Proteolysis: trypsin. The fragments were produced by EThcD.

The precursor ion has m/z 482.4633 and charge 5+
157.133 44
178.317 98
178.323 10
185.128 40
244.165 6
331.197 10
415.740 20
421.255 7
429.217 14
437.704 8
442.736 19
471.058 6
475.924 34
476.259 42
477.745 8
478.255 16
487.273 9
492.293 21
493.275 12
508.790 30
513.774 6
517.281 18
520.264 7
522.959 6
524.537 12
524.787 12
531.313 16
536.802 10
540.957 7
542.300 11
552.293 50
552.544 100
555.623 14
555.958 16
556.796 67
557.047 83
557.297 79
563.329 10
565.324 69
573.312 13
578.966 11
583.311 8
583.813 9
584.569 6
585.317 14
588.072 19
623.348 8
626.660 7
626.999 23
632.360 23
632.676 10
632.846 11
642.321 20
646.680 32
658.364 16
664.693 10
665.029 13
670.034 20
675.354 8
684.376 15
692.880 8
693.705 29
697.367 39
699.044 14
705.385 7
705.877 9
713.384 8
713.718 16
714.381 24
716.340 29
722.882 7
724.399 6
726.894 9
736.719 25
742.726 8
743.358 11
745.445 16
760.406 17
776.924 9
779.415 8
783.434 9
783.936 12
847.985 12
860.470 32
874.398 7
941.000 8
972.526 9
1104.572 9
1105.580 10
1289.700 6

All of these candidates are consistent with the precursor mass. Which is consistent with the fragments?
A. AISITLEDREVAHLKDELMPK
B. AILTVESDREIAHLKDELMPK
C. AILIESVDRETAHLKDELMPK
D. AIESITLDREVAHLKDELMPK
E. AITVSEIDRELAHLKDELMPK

Pick D, AIESITLDREVAHLKDELMPK.

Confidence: very high
Assignments:
m/z 244.17: y2
m/z 487.27: y8++
m/z 783.43: y13++
m/z 670.03: y17+++
m/z 699.04: y18+++
m/z 716.34: z6
m/z 583.31: z10++
m/z 632.85: z11++
m/z 697.37: z12++
m/z 517.28: z13+++
m/z 555.62: z14+++
m/z 627.00: z16+++
m/z 664.69: z17+++
m/z 693.71: z18+++
m/z 1104.57: z19++
m/z 736.72: z19+++
m/z 185.13: b2
m/z 331.20: c3
m/z 531.31: c5
m/z 632.36: c6
m/z 745.45: c7
m/z 508.79: c9++
m/z 573.31: c10++
m/z 658.36: c12++
m/z 726.89: c13++
m/z 565.32: c15+++
m/z 646.68: c17+++
m/z 684.38: c18+++
m/z 760.41: c20+++
m/z 157.13: a2
m/z 421.26: int(VAHL)
m/z 555.96: z14+++ iso1
m/z 583.81: z10++ iso1
m/z 665.03: z17+++ iso1
m/z 783.94: y13++ iso1